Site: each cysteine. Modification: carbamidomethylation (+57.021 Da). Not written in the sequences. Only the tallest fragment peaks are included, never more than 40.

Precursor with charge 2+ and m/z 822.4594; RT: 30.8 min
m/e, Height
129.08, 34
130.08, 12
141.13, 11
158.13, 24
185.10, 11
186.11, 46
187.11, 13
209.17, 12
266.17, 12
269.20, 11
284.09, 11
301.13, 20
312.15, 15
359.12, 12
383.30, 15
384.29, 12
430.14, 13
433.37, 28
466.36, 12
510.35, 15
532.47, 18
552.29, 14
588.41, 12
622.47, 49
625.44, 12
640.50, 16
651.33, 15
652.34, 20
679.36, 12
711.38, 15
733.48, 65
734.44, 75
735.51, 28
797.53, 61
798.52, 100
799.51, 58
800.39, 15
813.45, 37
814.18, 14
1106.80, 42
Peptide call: ETVAHGGTVLFVGTKK (90%)
Theoretical neutral mass: 1642.9043 Da | Bonds covered: 6 of 15 | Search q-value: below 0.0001 | Protein match: Small ribosomal subunit protein uS2 (rpsB, A0QVB8) | Position in protein: 59-74 | Taxon: Mycolicibacterium smegmatis | Order not fixed by the main ion series: E1-A4, T8-L10, G13-K16
Ion assignments:
622.47: y12++
1106.80: y11
813.45: p-H2O++
129.08: y1-H2O
433.37: y4
652.34: b7
532.47: y5
510.35: a5
312.15: b3-H2O
383.30: b4-H2O
679.36: y6

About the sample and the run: The sample originates from Mycolicibacterium smegmatis. Experimental condition: material: whole cells; medium: Middlebrook 7H9; time: mid-exponential phase (OD600 0.8); genotype: wild type. Digestion was done with trypsin. The measurements were made on Orbitrap Fusion. Fragment masses are of low resolution, good to about 0.5 m/z.